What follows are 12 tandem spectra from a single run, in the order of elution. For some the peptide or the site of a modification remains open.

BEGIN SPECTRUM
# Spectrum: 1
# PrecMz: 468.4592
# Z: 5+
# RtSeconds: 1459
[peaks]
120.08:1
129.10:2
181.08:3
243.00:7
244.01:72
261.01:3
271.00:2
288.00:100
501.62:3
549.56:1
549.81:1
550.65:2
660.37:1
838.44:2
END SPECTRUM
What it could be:
1. GSSKTDLFYERKKYGFKKR (confidence 60%)
2. another sequence or form (confidence 40%)
Peak annotations:
501.62	y11^3
550.65	y12^3
120.08	immonium F
660.37	y15^3

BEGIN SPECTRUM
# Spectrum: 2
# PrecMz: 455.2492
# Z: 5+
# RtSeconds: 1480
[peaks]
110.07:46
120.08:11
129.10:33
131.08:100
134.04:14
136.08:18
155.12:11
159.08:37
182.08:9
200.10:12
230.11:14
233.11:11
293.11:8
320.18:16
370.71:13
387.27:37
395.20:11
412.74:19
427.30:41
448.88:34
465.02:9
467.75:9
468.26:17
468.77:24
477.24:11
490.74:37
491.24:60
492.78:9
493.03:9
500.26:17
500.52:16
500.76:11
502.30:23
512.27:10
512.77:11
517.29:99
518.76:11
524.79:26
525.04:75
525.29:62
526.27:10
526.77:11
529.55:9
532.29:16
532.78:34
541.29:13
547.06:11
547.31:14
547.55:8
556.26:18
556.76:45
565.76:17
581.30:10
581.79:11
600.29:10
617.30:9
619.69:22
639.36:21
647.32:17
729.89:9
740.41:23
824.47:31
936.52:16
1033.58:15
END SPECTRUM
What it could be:
1. SAQEPARKKQDPPVTHDLRV (confidence 90%)
Peak annotations:
131.08	a2
517.29	y9^2
110.07	immonium H
159.08	b2
387.27	y3
468.77	y8^2
740.41	y6
502.30	y4
619.69	y16^3
639.36	y5
647.32	internal PPVTHD
532.29	internal PPVTH
320.18	y5^2
1033.58	y9
370.71	y6^2

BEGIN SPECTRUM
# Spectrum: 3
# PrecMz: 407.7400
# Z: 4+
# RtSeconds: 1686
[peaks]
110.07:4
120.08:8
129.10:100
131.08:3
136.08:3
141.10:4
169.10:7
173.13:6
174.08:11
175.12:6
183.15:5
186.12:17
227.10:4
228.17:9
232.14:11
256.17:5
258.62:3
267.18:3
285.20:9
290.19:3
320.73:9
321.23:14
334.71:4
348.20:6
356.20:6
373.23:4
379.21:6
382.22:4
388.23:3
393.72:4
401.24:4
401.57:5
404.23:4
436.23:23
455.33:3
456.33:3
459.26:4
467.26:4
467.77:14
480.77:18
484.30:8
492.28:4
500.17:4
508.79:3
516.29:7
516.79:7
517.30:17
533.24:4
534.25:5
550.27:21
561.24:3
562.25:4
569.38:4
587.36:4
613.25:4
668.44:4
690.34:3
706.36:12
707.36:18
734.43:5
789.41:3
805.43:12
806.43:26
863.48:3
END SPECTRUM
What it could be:
1. GRAAKLAPEFAKRNV (confidence 90%)
Peak annotations:
480.77	y8^2
120.08	immonium F
484.30	b5
516.29	y9^2
356.20	b4
734.43	y6
334.71	b7^2
467.26	b5-NH3
587.36	y5
382.22	y10^3
863.48	y7
290.19	b6-H2O^2
388.23	y3
Likely co-fragmented peptide: GKVKVGVNGFGR [z=3] - y1 175.12, b2 186.12, y2 232.14, b3 285.20, y3 379.21, y4 436.23, y5 550.27, b6 569.38, y7 706.36, y8 805.43

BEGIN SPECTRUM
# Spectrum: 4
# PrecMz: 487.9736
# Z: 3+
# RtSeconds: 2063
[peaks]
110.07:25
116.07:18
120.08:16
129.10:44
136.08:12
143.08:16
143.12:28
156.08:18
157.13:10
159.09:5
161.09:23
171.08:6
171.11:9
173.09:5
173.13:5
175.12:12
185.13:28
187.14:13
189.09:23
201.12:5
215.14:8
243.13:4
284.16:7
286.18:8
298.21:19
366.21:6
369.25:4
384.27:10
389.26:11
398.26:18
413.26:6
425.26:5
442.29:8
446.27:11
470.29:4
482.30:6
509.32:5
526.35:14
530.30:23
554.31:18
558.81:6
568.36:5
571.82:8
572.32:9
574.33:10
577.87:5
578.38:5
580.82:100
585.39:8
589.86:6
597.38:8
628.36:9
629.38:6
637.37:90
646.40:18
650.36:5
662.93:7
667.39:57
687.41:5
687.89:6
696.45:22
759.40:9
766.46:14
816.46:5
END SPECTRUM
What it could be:
1. GLIRQKVLERLH (confidence 99%)
Peak annotations:
667.39	y5
143.12	a2
110.07	immonium H
696.45	b6
156.08	y1
646.40	y10^2
554.31	y4
398.26	b7^2
766.46	y6
526.35	internal IRQK
389.26	b7-H2O^2
171.11	b2
597.38	b10^2
482.30	prec-NH3^3
413.26	internal RQK
589.86	y9^2
650.36	y5-NH3
425.26	y3
568.36	b5

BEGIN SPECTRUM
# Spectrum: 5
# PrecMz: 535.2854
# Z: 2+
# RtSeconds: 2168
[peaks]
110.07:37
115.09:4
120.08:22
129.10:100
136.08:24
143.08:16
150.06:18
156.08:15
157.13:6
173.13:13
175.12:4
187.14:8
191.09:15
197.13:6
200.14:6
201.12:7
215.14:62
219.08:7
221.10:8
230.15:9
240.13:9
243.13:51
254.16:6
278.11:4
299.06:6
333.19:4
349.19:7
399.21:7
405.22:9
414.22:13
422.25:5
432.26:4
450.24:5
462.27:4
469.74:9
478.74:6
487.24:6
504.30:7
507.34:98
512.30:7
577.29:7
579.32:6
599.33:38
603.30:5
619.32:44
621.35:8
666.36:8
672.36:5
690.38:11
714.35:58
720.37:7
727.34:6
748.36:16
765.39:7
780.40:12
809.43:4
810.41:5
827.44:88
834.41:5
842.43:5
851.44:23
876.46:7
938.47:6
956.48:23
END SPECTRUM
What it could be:
1. LELDSIRSH (confidence 99%)
Peak annotations:
827.44	y7
215.14	a2
714.35	y6
243.13	b2
599.33	y5
110.07	immonium H
956.48	y8
156.08	y1
173.13	internal SI-CO
414.22	y7^2
469.74	y8-H2O^2
201.12	internal SI
512.30	y4
399.21	y3
478.74	y8^2
938.47	y8-H2O
810.41	y7-NH3
809.43	y7-H2O

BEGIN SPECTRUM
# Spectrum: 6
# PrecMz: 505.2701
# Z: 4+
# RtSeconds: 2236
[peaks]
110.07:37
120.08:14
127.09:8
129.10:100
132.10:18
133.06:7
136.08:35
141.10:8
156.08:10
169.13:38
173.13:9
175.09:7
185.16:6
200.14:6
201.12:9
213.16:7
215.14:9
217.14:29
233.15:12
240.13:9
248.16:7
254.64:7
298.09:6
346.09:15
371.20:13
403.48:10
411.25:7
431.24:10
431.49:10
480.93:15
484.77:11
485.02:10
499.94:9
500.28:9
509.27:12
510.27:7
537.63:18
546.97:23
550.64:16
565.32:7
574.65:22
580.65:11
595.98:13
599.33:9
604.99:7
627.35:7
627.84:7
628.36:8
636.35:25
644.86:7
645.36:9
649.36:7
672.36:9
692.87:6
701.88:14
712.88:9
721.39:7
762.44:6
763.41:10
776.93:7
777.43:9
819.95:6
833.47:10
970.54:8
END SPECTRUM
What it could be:
1. RVDHSQNQKRLYIM[Oxidation]TL (confidence 90%)
Peak annotations:
110.07	immonium H
136.08	immonium Y
546.97	b13^3
132.10	y1
120.08	b2-NH3^2
371.20	b3
595.98	b14^3
509.27	b12^3
233.15	y2
763.41	b12^2
215.14	y2-H2O
254.64	b4^2
819.95	b13^2

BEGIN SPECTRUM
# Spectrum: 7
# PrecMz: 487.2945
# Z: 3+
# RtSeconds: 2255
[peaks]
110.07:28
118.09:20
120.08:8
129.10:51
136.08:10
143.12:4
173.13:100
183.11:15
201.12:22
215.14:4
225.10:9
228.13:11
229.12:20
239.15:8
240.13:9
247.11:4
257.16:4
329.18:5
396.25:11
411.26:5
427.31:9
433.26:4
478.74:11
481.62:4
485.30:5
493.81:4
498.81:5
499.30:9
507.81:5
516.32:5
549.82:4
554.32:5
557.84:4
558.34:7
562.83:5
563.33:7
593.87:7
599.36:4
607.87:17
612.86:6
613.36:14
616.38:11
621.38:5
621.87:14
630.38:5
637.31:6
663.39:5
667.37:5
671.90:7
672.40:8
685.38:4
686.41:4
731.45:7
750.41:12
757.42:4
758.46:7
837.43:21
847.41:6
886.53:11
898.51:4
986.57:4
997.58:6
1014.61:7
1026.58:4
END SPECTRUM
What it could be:
1. SLQKTKMKLGVQV (confidence 99%)
Peak annotations:
173.13	a2
201.12	b2
118.09	y1
229.12	y2-NH3
607.87	b11^2
183.11	b2-H2O
621.87	y11-NH3^2
228.13	y2-H2O
672.40	b12^2 13C
671.90	b12^2
329.18	b3
630.38	y11^2
663.39	b12-NH3^2
621.38	y11-H2O^2
599.36	b11-NH3^2
481.62	prec-NH3^3
686.41	b6
549.82	b10-NH3^2
986.57	y9-NH3
557.84	y10-NH3^2
757.42	y7-NH3
257.16	internal QK

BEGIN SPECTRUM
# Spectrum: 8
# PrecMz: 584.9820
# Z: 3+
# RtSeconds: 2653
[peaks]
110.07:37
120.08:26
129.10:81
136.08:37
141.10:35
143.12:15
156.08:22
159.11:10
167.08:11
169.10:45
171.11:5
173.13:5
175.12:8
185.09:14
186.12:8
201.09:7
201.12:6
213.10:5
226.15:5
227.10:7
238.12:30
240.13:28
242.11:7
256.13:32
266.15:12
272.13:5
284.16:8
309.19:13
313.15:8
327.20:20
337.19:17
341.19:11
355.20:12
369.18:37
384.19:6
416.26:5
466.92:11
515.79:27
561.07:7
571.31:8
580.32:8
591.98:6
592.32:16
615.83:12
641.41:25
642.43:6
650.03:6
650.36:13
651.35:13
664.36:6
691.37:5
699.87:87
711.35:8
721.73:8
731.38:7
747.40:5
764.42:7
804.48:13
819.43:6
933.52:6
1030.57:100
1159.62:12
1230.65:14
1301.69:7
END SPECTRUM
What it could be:
1. APSVPAAEPEYPKGIRA (confidence 99%)
Peak annotations:
1030.57	y9
699.87	y13^2
169.10	b2
369.18	internal PAAE
136.08	immonium Y
141.10	a2
256.13	b3
238.12	b3-H2O
240.13	internal PAA
515.79	y9^2
641.41	y6
327.20	a4
337.19	b4-H2O
143.12	internal GI-CO
185.09	internal PS
1230.65	y11
651.35	y12^2
804.48	y7
615.83	y11^2
266.15	internal PSV-H2O
1159.62	y10
355.20	b4
167.08	internal PS-H2O
580.32	y10^2
284.16	internal PSV
571.31	y10-H2O^2
186.12	internal KG
227.10	internal EP
201.09	internal AE
1301.69	y12
933.52	y8
416.26	y4
171.11	internal GI
272.13	internal AAE
226.15	internal PK

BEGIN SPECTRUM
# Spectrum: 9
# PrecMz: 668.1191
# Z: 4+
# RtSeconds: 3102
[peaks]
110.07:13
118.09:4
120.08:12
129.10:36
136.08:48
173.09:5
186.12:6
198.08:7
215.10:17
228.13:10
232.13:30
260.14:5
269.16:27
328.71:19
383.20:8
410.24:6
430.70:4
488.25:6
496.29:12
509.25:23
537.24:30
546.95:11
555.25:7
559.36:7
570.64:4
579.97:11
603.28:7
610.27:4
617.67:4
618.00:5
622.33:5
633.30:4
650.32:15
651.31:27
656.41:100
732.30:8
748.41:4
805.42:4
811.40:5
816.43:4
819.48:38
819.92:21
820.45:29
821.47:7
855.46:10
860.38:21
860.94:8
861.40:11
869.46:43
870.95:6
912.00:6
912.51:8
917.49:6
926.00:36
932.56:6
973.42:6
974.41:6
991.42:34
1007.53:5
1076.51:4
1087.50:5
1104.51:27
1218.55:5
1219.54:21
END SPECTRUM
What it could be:
1. KDKPHNIFKRDGSDVIYPARISL (confidence 60%)
2. another sequence or form (confidence 40%)
Peak annotations:
656.41	y6
136.08	immonium Y
869.46	b15^2
819.48	y7
926.00	b16^2
819.92	b14^2
328.71	y6^2
215.10	internal DV
110.07	immonium H
120.08	immonium F
579.97	b15^3
546.95	b14^3
228.13	internal NI
860.94	b15-NH3^2
559.36	y5
410.24	y7^2
917.49	b16-NH3^2
932.56	y8
1007.53	b17^2
811.40	b14-NH3^2
617.67	b16^3
816.43	b7-NH3
Likely co-fragmented peptide: MKEVDEQMLNV [z=2] - y1 118.09, y2 232.13, b2 260.14, b4 488.25, b5 603.28, b7 860.38, b8 991.42, b9 1104.51, b10 1218.55

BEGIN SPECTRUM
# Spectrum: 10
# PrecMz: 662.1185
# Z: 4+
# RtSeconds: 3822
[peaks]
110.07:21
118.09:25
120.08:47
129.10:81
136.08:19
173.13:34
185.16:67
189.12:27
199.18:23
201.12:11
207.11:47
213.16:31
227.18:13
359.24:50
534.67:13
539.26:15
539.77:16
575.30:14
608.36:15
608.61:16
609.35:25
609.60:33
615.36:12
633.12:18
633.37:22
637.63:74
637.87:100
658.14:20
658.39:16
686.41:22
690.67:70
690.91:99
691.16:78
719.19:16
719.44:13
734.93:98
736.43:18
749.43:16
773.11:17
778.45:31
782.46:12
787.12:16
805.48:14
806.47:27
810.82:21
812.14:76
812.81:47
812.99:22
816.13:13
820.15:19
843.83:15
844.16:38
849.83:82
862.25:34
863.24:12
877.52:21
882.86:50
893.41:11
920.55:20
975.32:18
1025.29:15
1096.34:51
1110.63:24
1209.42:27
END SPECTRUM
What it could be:
1. SLSHNPEQKGVPTGFILPIRDIRA (confidence 90%)
Peak annotations:
734.93	y13^2
359.24	y3
120.08	immonium F
173.13	a2
812.99	y15^2
686.41	y12^2
110.07	immonium H
539.77	b10^2
539.26	b5
893.41	b8
201.12	b2

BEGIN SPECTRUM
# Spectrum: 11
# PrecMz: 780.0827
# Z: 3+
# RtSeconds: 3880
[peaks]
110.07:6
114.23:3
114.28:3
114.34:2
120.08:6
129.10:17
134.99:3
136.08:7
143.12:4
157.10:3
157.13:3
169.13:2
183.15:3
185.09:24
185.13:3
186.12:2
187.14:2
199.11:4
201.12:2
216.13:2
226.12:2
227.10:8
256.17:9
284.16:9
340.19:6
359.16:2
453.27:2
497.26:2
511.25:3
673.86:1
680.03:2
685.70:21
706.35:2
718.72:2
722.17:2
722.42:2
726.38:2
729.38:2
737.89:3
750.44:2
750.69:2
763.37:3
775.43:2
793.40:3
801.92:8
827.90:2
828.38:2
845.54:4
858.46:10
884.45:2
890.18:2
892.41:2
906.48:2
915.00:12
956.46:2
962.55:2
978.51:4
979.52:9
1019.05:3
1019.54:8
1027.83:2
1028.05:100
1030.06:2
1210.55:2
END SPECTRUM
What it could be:
1. [Acetyl]-AAVPELLQQQEEDRSKLRSV (confidence 90%)
Peak annotations:
1028.05	y17^2
185.09	b2
685.70	y17^3
915.00	y15^2
858.46	y14^2
256.17	a3
284.16	b3
979.52	y16^2
227.10	internal PE
801.92	y13^2
1019.54	y17-NH3^2
340.19	internal PEL
199.11	internal PE-CO
845.54	y7
737.89	y12^2
1019.05	y17-H2O^2
157.10	a2
793.40	y13-NH3^2
216.13	internal SK
718.72	y18^3
729.38	y12-NH3^2
906.48	y15-NH3^2
453.27	internal PELL
673.86	y11^2

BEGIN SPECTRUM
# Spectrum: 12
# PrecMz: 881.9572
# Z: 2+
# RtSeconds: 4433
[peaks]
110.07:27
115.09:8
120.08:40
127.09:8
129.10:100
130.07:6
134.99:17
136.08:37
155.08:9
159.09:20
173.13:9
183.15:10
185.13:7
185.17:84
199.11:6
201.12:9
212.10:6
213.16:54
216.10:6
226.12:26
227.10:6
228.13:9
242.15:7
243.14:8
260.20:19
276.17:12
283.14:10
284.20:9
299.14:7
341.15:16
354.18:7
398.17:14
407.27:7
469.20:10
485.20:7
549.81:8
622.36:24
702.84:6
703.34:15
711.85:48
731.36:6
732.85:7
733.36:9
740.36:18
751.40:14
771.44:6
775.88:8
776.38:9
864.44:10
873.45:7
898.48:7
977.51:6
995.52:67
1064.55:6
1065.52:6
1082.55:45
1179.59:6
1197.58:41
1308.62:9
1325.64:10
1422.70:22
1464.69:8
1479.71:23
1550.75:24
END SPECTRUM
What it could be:
1. VIAGPQDSPFEGGTFKL (confidence 99%)
Peak annotations:
185.17	a2
995.52	y9
213.16	b2
711.85	y13^2
1082.55	y10
1197.58	y11
120.08	immonium F
226.12	internal PQ
622.36	y6
1550.75	y15
1479.71	y14
1422.70	y13
260.20	y2
740.36	y14^2
341.15	internal PQD
703.34	y13-NH3^2
751.40	y7
398.17	internal GPQD
276.17	internal FK
1325.64	y12
283.14	internal GPQ
155.08	internal GP
284.20	b3
776.38	y15^2 13C
1308.62	y12-NH3
127.09	internal GP-CO
775.88	y15^2
354.18	internal AGPQ
242.15	internal IAG
407.27	y3
898.48	y8
185.13	internal IA
977.51	y9-H2O
702.84	y13-H2O^2
731.36	y14-H2O^2
1064.55	y10-H2O
1065.52	y10-NH3
216.10	internal GGT

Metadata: Organisms in this study: Escherichia coli and Homo sapiens. Conditions of this sample: strain: A549; material: cells. Protease: none. Instrument = Orbitrap Exploris 480; fragmentation = HCD.